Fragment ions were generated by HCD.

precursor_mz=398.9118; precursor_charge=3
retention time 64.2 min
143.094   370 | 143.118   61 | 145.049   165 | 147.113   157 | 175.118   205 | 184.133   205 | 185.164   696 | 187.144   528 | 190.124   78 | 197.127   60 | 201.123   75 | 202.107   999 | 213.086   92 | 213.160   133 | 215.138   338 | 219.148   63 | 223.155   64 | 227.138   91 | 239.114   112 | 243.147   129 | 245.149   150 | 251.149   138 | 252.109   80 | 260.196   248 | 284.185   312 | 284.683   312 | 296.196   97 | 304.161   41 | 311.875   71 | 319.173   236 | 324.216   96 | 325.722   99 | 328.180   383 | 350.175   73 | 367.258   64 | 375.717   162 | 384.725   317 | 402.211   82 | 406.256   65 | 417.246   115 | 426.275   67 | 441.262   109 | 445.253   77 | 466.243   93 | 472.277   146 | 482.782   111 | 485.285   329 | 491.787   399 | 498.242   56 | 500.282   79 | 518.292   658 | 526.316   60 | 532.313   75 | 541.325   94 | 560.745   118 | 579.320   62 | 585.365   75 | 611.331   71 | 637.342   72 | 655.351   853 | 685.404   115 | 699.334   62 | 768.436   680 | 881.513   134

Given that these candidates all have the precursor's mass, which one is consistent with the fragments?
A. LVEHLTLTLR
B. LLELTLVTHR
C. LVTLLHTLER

The answer is LVTLLHTLER, option C. The b and y ion matches total 4 for A, 2 for B and 13 for C.

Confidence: 99%
Ions assigned: y1 (175.118), a2 (185.164), int. TL-CO (187.144), int. TL-H2O (197.127), int. VT (201.123), b2 (213.160), int. TL (215.138), int. LH-CO (223.155), int. HT (239.114), int. LH (251.149), b3-H2O (296.196), y2 (304.161), y5-H2O^2 (319.173), y5^2 (328.180), y6-H2O^2 (375.717), y6^2 (384.725), y3 (417.246), y7^2 (441.262), y8-H2O^2 (482.782), y8^2 (491.787), y4-H2O (500.282), y4 (518.292), y9-H2O^2 (532.313), y9^2 (541.325), y5-H2O (637.342), y5 (655.351), y6 (768.436), y7 (881.513)